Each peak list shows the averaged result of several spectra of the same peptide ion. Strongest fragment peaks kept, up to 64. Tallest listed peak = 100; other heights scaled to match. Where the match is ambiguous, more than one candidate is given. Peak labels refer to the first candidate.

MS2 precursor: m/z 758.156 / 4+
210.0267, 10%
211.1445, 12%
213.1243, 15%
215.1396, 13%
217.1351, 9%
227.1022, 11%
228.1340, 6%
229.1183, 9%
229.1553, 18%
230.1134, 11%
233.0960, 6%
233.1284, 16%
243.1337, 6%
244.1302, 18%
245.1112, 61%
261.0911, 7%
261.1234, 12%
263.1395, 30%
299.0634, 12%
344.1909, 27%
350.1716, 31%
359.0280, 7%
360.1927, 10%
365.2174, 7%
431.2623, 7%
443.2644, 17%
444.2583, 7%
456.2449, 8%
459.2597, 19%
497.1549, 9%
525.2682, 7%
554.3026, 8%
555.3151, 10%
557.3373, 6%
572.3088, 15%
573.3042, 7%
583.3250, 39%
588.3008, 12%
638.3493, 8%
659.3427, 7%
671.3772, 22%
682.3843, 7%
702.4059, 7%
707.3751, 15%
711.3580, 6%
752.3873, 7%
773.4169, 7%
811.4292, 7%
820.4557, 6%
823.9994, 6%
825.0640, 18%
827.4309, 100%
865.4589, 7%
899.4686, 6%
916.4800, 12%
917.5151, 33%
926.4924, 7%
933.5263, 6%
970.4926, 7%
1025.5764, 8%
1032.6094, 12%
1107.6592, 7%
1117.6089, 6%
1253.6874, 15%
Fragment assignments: 215.1396 a2, 243.1337 b2, 344.1909 b3, 431.2623 y4, 459.2597 y8^2+, 525.2682 b5-18, 707.3751 y6, 711.3580 b6-18, 820.4557 y7, 899.4686 b8, 917.5151 y8, 970.4926 b9, 1117.6089 y10
Candidate: ELTQAWAVAMALGVEDKVTVPLFEGVQK - 90%
Chemical formula: C138H221N33O41S; Share of listed intensity explained: 18%; Order not fixed by the main ion series: E1-L2, Q4-V8, M10-V18, T19-V20, F23-E24, G25-K28

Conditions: Sampled organism(s): Escherichia coli. Fragmentation technique: HCD.